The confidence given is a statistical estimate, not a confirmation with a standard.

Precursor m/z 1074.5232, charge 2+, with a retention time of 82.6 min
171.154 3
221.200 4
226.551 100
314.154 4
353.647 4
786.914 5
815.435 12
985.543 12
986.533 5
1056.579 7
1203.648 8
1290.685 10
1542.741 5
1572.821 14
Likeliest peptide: MSLEDPGGASFAGIGGLGEQVR
Estimated confidence: 90%
Mods: none
Calculated monoisotopic mass: 2147.0317 Da
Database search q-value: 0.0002
Neutral mass: 2147.032 Da
Residues the ladder does not order: M1-D5, P6-A9, G13-I14, G15-R22
Peak assignments: {"1572.821": "y17", "985.543": "y10", "815.435": "y8", "1290.685": "y13", "1203.648": "y12", "1056.579": "y11", "786.914": "y17 2+", "1542.741": "b17-H2O", "314.154": "b3-H2O"}

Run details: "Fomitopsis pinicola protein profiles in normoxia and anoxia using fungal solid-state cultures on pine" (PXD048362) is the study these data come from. The sample was taken from Fomitopsis pinicola. Peptides were generated by digestion with trypsin. Instrument for these spectra: Orbitrap Exploris 480.